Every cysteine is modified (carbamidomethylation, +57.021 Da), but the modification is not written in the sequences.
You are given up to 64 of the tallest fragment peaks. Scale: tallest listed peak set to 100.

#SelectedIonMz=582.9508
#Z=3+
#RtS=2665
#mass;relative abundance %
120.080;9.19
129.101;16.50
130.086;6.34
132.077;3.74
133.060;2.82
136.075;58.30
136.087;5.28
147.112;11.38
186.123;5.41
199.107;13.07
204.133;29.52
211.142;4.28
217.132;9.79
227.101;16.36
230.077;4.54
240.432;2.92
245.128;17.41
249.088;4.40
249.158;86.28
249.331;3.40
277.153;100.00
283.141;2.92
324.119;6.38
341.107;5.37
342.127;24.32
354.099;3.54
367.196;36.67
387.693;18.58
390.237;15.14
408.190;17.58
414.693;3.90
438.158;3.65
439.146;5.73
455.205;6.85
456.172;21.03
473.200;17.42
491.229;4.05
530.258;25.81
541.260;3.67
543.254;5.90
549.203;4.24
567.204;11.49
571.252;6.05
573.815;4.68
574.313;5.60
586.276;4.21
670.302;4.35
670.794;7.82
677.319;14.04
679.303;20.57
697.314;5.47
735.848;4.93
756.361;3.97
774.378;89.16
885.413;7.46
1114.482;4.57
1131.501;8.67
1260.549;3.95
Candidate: IYIPEDNQPFYYGK
Confidence: very strong, 99%
Other contenders: none
Modifications: none | Theoretical neutral mass: 1745.8301 Da | Precursor error: +0.3 ppm | Explained intensity: 85% | Precursor neutral mass: 1745.831 Da
Peak annotations: F immonium 120.080, y_1-H2O 129.101, y_1-NH3 130.086, Y immonium 136.075, y_1 147.112, y_2-H2O 186.123, internal PE-CO 199.107, y_2 204.133, internal IP 211.142, internal PF-CO 217.132, internal PE 227.101, internal DN 230.077, internal PF 245.128, a_2 249.158, b_2 277.153, internal PED-H2O 324.119, internal PED 342.127, y_3 367.196, y_6(2+) 387.693, b_3 390.237, internal PFY 408.190, internal PEDN 456.172, y_4 530.258, internal PFYY 571.252, y_11-H2O(2+) 670.302, y_11-NH3(2+) 670.794, y_5 677.319, y_11(2+) 679.303, y_12(2+) 735.848, y_6 774.378, y_7-NH3 885.413, y_9-NH3 1114.482, y_9 1131.501, y_10 1260.549

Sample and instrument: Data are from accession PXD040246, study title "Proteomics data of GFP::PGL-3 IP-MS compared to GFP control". Species of origin: Caenorhabditis elegans. Sample details: material: embryos; treatment: heat stress (26 °C); extract: GFP-Trap immunoprecipitation. Digestion: trypsin. The measurements used Orbitrap Exploris 480 as the mass spectrometer and HCD for fragmentation.